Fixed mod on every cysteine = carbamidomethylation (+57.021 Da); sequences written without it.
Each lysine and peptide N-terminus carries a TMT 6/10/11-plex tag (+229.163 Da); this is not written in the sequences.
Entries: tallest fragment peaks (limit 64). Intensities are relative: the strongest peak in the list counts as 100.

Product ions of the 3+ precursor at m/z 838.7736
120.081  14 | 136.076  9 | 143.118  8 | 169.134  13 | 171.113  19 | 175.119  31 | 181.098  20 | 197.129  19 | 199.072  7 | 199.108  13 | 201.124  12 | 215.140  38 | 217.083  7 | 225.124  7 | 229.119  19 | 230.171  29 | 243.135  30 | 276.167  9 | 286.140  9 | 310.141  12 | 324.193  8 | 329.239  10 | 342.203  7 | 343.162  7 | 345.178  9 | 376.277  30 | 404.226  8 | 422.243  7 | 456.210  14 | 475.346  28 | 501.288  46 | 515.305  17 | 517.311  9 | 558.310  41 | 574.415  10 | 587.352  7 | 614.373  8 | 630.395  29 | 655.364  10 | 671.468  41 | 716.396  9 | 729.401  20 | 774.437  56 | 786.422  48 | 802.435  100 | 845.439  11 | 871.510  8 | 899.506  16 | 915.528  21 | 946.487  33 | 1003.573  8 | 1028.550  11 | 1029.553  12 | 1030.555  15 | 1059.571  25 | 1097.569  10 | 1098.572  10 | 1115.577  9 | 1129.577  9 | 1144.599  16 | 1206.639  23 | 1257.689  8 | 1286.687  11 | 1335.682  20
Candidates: {"VGDGPFPTEQLNDIGDLLQTR": "99%"}
Chemical formula: C107[13C]4H177N28[15N]O37
Monoisotopic mass: 2513.2965 Da
Precursor mass error: +1.0 ppm
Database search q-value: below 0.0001
Matched peaks:
  175.12 y1
  276.17 y2
  404.23 y3
  517.31 y4
  630.40 y5
  915.53 y8
  1030.56 y9
  1144.60 y10
  1257.69 y11
  329.24 b1
  501.29 b3
  558.31 b4
  655.36 b5
  802.44 b6
  1129.58 b9
  774.44 a6
  286.14 int(DIG)
  342.20 int(DLL)
  343.16 int(LND)
  456.21 int(PTEQ)
  120.08 immonium F
  230.17 tag ion

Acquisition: In terms of species, the sample is from Drosophila melanogaster. Enzyme: trypsin. The fragmentation method was HCD.